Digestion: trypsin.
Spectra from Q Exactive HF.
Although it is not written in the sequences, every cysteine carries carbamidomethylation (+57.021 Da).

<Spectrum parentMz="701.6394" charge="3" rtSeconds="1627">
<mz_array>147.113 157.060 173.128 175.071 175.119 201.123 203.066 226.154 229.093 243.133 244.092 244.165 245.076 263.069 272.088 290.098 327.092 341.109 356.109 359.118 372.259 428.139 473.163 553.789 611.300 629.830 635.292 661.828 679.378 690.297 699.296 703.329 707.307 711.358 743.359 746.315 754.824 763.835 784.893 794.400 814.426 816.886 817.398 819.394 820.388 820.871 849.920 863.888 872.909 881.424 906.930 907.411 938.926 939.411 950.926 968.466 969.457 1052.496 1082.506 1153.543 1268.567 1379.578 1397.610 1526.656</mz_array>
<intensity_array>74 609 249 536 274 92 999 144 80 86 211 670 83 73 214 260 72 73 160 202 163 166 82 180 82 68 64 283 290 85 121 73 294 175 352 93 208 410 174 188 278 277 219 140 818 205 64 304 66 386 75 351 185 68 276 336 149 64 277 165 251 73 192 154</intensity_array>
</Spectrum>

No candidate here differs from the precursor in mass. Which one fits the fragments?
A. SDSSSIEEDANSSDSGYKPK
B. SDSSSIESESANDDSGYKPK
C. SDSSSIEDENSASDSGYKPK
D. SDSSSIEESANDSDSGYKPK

Final answer: A, SDSSSIEEDANSSDSGYKPK.

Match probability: 99%
Marked peaks:
147.113  y1+
244.165  y2+
372.259  y3+
679.378  y6+
794.400  y7+
881.424  y8+
968.466  y9+
1082.506  y10+
1153.543  y11+
1268.567  y12+
1397.610  y13+
1526.656  y14+
763.835  y14++
863.888  y16++
907.411  y17++
950.926  y18++
203.066  b2+
290.098  b3+
226.154  y2-H2O+
690.297  y13-H2O++
754.824  y14-H2O++
272.088  b3-H2O+
359.118  b4-H2O+
175.071  a2+
173.128  internal-SI-CO
201.123  internal-SI
243.133  internal-IE
245.076  internal-ED